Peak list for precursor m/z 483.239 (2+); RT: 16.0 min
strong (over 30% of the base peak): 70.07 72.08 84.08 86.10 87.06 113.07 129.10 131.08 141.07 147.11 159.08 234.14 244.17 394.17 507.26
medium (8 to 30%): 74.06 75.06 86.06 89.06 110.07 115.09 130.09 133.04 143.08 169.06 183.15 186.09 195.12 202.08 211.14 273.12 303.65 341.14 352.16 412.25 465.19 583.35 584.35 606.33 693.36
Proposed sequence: GTNSVIC(cam)SK
Confidence: almost certain
Modifications: carbamidomethylation on C7
Elemental formula: C38H68N12O15S
Cleavages seen: 7 of 8
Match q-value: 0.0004
Protein match: Small ribosomal subunit protein mS31 (MRPS31, Q92665)
Residues: 61-69
Observed mass: 964.463 Da
Termini: one end was not made by the enzyme
Residues whose order the peaks leave open: G1-T2
Labelled peaks: immonium V at 72.08; immonium T at 74.06; immonium K-NH3 at 84.08; immonium L/I at 86.10; immonium N at 87.06; y1-H2O at 129.10; y1-NH3 at 130.09; a2 at 131.08; immonium C(cam) at 133.04; b2-H2O at 141.07; y1 at 147.11; b2 at 159.08; NS internal at 202.08; y2 at 234.14; b3 at 273.12; y3 at 394.17; y4 at 507.26; y5 at 606.33; y6 at 693.36

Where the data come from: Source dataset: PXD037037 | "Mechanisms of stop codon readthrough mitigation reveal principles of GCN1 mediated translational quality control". Species in the dataset: Caenorhabditis elegans and Homo sapiens. Proteins were cut into peptides with trypsin. Spectra from Q Exactive HF, fragmentation method HCD.